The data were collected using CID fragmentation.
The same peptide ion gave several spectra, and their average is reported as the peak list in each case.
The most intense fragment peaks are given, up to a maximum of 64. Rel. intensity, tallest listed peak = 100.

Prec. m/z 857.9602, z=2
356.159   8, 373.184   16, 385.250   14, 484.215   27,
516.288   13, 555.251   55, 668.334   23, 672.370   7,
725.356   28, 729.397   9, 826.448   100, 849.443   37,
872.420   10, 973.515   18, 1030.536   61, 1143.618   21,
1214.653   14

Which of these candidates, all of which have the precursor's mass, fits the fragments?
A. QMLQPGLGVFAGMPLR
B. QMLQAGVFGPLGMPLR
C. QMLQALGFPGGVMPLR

C, sequence QMLQALGFPGGVMPLR. The b and y ion matches total 4 for A, 5 for B and 10 for C.

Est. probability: 0.99
Explained peaks:
356.16,b3-NH3
373.18,b3
385.25,y3
484.22,b4-NH3
516.29,y4
555.25,b5-NH3
668.33,b6-NH3
672.37,y6
725.36,b7-NH3
729.40,y7
826.45,y8
849.44,precursor-NH3(2+)
872.42,b8-NH3
973.52,y9
1030.54,y10
1143.62,y11
1214.65,y12